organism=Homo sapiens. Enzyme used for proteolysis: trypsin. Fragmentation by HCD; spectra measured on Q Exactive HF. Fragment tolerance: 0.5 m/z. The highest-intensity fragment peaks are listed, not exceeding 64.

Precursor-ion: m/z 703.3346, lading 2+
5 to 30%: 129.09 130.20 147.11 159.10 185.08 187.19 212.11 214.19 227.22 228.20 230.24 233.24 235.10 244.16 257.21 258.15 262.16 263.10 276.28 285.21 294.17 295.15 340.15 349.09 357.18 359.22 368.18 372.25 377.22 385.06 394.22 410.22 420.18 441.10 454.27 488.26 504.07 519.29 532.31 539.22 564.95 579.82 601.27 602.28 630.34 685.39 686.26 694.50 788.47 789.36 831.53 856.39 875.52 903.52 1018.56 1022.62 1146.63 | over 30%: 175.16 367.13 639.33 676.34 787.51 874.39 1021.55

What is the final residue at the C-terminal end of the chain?
Arginine (R).

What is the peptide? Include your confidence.
C[+57.0215]SHFSSVLAQNR, 99%

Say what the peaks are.
y1+ (175.16), a3+ (357.18), b3-H2O+ (367.13), b3-H2O+ M+1 (368.18), b3+ (385.06), y7++ or b7-H2O++ (394.22), y4+ (488.26), b4+ (532.31), y10++ (579.82), y5+ or b5-H2O+ (601.27), parent-H2O++ (694.50), y7+ (787.51), y7+ M+1 (788.47), y8+ (874.39), y8+ M+1 (875.52), y9+ (1021.55), y9+ M+1 (1022.62)

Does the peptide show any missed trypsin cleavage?
Zero.

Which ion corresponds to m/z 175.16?
The identity of the m/z 175.16 peak is y1+: the last residue (R), charge 1+.

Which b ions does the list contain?
b3 and b4.

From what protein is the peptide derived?
Ribonuclease inhibitor (RNH1, P13489), residues 330 to 341.